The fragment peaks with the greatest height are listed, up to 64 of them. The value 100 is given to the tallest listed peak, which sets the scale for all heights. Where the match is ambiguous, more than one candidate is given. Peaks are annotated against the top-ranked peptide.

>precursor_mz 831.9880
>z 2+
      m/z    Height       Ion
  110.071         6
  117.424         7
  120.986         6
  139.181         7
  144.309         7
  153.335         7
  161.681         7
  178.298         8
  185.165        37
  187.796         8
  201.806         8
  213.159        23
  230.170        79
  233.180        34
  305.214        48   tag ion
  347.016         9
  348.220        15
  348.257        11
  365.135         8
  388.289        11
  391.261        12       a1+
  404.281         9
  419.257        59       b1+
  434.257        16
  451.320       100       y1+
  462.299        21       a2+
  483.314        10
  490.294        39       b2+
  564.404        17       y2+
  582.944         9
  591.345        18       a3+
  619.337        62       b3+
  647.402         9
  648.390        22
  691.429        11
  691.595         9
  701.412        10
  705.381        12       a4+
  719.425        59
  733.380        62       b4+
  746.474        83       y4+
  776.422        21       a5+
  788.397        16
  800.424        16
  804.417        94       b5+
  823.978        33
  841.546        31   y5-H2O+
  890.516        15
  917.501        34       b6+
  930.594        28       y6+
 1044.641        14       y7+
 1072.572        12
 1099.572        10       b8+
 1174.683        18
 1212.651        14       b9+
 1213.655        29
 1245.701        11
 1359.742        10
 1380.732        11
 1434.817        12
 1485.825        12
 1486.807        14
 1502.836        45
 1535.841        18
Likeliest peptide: [TMTpro]-NAENAIE[Dehydrated]ALK[TMTpro] (confidence 90%)
Modifications: a TMTpro tag on the N-terminus, dehydration on E7 and a TMTpro tag on K10; Molecular formula: C61[13C]14H125N15[15N]4O22; Calculated monoisotopic mass: 1661.9598 Da; Precursor mass error: +1.0 ppm; Explained intensity: 51%; Cleavages seen: 8 of 9; Residues the ladder does not order: E7-A8

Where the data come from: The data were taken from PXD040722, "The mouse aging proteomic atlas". Sample from Mus musculus. Conditions of this sample: strain: C57BL/6J; genotype: wild type; mixed in run: ages 6, 15, 24 and 30 months. Protease: trypsin. The instrument was Orbitrap Fusion Lumos.